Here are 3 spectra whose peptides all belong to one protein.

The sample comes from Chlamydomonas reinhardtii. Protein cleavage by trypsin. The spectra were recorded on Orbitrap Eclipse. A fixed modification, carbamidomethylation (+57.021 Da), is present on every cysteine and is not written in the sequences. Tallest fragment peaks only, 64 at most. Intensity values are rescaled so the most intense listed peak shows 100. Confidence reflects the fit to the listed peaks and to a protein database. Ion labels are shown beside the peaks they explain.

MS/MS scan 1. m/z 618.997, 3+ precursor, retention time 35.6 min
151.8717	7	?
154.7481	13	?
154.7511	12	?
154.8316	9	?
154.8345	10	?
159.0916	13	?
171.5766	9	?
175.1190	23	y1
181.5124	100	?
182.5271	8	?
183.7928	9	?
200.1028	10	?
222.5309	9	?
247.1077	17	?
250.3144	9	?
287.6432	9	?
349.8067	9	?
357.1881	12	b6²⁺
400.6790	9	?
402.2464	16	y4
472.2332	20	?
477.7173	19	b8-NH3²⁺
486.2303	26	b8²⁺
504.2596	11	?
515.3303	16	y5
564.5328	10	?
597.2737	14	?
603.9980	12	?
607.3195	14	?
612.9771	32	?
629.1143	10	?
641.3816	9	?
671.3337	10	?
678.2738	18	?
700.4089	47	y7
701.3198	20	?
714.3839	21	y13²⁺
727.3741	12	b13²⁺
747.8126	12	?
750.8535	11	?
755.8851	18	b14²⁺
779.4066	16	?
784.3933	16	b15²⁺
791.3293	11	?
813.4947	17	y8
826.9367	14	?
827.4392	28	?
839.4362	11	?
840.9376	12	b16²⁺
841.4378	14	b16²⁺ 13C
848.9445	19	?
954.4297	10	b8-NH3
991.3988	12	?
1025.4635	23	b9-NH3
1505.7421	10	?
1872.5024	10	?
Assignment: AAREEREEALGQLGGLR (0.99)

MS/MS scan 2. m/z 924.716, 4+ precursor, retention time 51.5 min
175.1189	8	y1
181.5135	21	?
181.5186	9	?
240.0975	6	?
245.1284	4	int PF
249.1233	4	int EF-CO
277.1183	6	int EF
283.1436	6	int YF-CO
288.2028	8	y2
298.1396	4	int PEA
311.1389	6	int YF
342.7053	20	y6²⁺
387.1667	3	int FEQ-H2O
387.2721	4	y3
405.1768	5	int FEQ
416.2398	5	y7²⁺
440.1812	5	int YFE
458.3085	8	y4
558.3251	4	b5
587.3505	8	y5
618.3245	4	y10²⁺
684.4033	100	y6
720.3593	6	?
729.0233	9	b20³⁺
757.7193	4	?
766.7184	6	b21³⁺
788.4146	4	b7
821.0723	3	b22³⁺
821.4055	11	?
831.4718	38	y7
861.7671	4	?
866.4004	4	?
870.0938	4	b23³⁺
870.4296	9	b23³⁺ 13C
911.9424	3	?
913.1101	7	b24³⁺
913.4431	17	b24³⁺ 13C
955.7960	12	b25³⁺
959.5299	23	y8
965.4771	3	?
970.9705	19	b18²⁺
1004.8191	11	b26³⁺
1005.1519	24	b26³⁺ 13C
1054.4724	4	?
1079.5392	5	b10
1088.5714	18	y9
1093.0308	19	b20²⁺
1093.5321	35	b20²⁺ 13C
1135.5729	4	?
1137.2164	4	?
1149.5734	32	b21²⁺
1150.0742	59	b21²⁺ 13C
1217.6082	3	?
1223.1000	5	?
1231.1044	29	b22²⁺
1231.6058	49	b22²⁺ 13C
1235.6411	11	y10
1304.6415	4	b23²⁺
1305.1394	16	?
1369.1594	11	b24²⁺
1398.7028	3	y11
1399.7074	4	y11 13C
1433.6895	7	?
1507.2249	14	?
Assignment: KVSDKTEFGSEEAANHPLPFIYFEQFPEAVLR (0.99)

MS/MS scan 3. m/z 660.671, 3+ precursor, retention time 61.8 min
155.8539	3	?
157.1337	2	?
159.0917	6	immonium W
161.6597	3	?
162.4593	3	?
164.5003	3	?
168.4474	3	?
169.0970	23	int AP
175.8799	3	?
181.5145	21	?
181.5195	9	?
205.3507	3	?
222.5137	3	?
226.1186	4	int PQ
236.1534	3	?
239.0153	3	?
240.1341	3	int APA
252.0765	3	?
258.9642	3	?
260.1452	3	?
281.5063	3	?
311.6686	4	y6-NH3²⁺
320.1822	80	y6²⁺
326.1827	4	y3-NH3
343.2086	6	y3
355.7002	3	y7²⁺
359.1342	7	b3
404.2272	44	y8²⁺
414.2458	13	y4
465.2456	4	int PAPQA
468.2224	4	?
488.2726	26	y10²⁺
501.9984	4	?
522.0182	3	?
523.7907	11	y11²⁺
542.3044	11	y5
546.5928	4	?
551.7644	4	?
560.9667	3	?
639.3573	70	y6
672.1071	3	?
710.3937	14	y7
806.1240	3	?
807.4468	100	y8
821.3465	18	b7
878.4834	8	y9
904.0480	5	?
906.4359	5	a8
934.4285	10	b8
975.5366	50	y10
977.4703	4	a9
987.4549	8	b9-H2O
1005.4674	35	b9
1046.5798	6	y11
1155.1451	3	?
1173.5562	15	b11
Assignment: WGDYLEGLAPAPAPQAPAR (0.99)

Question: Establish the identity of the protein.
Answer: Flagellar associated protein (CHLRE_05g245701v5, A0A2K3DS96).

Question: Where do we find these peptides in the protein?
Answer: WGDYLEGLAPAPAPQAPAR (401-419), AAREEREEALGQLGGLR (753-769), KVSDKTEFGSEEAANHPLPFIYFEQFPEAVLR (1193-1224).

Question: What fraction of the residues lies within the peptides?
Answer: 68 of 1326 residues; coverage 5%.